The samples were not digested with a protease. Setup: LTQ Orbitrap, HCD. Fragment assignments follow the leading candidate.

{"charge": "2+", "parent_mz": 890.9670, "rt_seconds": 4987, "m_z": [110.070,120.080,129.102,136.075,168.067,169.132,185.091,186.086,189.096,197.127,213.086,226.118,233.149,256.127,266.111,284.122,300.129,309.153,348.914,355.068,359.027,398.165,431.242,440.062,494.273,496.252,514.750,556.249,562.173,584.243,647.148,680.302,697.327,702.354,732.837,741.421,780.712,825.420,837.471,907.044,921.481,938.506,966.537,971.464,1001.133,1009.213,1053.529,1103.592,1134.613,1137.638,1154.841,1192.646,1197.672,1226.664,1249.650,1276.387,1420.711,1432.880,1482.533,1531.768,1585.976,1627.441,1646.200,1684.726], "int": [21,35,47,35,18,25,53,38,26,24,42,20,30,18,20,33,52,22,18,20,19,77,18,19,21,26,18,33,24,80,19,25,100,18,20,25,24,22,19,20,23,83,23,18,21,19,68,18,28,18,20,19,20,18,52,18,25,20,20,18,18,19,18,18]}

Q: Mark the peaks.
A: y2 at 233.149 | y11 at 1197.672 | b2 at 213.086 | b3 at 284.122 | b4 at 398.165 | b5 at 584.243 | b6 at 697.327 | b7 at 825.420 | b8 at 938.506 | b9 at 1053.529 | b11 at 1249.650 | b13 at 1420.711 | b3-H2O at 266.111 | b6-NH3 at 680.302 | b8-NH3 at 921.481 | b13-NH3^2+ at 702.354 | a2 at 185.091 | a3 at 256.127 | a5 at 556.249 | internal-PV-CO at 169.132 | internal-AN at 186.086 | internal-PV at 197.127 | internal-NGQ at 300.129 | internal-PVNGQ at 496.252

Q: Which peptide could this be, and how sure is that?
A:
#1 DPANWLKIDPVNGQIT (confidence 99%)